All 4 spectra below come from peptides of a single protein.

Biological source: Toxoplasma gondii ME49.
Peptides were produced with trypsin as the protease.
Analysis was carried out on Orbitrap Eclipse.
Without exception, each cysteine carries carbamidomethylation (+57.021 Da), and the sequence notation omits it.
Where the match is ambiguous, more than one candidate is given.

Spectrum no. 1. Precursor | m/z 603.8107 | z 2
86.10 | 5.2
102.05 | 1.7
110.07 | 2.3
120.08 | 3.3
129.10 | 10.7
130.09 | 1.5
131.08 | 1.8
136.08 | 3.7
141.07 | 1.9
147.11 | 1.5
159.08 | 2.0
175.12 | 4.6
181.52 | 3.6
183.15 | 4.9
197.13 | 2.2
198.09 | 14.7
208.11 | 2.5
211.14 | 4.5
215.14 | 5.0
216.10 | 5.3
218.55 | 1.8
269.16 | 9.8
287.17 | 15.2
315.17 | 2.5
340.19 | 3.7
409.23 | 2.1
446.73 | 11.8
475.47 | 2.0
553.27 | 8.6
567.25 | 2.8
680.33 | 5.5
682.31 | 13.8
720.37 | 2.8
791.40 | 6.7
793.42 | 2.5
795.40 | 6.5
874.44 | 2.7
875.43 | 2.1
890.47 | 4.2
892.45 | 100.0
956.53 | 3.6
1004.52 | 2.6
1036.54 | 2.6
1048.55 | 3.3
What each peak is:
  175.12 y1
  553.27 y5
  682.31 y6
  795.40 y7
  892.45 y8
  446.73 y8^2
  1048.55 y10
  159.08 b2
  216.10 b3
  315.17 b4
  874.44 y8-H2O
  875.43 y8-NH3
  141.07 b2-H2O
  198.09 b3-H2O
  131.08 a2
  287.17 a4
  183.15 int(PI-CO)
  197.13 int(VP)
  211.14 int(PI)
  340.19 int(PIE)
  86.10 L/I immonium
  102.05 E immonium
  120.08 F immonium
Possible peptides: {"GTGVPIEFSGSR": 0.99}
Likely interfering peptide: TTNVADVFPSR (2+, m/z 603.81): y6 720.37, y7 791.40, y8 890.47, y9 1004.52

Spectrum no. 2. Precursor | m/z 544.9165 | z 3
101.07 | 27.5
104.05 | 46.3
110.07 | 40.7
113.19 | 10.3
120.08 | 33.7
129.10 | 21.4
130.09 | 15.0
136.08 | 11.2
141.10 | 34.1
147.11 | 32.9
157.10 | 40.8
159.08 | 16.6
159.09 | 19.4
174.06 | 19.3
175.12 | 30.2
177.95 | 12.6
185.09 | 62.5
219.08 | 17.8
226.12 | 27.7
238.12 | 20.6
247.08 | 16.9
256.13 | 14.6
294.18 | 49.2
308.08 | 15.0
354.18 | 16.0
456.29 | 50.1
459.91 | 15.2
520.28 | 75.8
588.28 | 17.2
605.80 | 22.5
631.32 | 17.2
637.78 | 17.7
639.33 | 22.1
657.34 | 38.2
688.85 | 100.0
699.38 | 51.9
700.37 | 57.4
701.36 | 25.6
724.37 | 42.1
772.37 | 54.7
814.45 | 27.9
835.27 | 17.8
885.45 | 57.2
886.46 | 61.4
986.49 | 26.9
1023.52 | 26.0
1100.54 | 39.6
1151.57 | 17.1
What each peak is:
  147.11 y1
  294.18 y2
  520.28 y4
  657.34 y5
  772.37 y6
  885.45 y7
  986.49 y8
  1100.54 y9
  247.08 b2
  129.10 y1-H2O
  130.09 y1-NH3
  639.33 y5-H2O
  605.80 y10-H2O^2
  219.08 a2
  101.07 Q immonium
  104.05 M immonium
  110.07 H immonium
  120.08 F immonium
  886.46 y7+i
Possible peptides: {"MDGTQNTIDHPEFK": 0.99}

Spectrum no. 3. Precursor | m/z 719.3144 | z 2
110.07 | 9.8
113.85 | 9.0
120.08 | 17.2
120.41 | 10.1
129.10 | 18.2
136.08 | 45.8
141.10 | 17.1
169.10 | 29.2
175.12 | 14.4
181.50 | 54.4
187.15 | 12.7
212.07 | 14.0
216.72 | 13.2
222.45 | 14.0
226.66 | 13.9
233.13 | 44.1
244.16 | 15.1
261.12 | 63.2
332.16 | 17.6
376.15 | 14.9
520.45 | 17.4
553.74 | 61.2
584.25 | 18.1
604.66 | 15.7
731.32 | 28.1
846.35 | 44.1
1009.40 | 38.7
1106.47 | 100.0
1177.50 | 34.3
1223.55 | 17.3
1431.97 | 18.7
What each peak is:
  584.25 y4
  731.32 y5
  846.35 y6
  1009.40 y7
  1106.47 y8
  553.74 y8^2
  1177.50 y9
  261.12 b2
  332.16 b3
  129.10 y1-H2O
  233.13 a2
  141.10 int(PA-CO)
  169.10 int(PA)
  376.15 int(PYD)
  120.08 F immonium
  136.08 Y immonium
Possible peptides: {"YPAPYDFCNYK": 0.99}

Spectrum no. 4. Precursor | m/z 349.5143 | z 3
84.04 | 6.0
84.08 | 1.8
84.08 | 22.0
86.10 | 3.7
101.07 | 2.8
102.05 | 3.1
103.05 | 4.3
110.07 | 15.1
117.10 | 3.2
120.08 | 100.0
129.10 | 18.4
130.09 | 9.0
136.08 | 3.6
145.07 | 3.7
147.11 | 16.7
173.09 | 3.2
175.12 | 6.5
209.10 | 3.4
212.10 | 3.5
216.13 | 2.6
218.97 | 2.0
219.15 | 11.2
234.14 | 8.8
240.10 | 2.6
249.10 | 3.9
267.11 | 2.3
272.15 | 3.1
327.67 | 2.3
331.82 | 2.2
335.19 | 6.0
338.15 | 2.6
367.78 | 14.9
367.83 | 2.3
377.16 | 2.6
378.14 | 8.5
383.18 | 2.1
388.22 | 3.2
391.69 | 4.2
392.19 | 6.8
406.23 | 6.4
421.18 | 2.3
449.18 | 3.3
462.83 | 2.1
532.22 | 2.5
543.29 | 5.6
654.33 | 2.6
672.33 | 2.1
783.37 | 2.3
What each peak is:
  147.11 y1
  234.14 y2
  335.19 y3
  406.23 y4
  543.29 y5
  272.15 y5^2
  672.33 y6
  129.10 y1-H2O
  130.09 y1-NH3
  216.13 y2-H2O
  388.22 y4-H2O
  654.33 y6-H2O
  327.67 y6-H2O^2
  783.37 y7-NH3
  391.69 y7-H2O^2
  392.19 y7-NH3^2
  219.15 a2
  173.09 int(AT)
  209.10 int(HA)
  249.10 int(EH-H2O)
  267.11 int(EH)
  338.15 int(EHA)
  84.04 E-H2O immonium
  84.08 K-NH3 immonium
  101.07 Q immonium
  102.05 E immonium
  110.07 H immonium
  120.08 F immonium
Possible peptides: {"FVQEHATSK": 0.99}

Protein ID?
protein disulfide-isomerase (TGME49_238040, S8GGD3).

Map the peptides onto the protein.
YPAPYDFCNYK (631-641), FVQEHATSK (943-951), MDGTQNTIDHPEFK (1315-1328), GTGVPIEFSGSR (1341-1352).

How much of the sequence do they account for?
A total of 46 of 1378 residues (3%).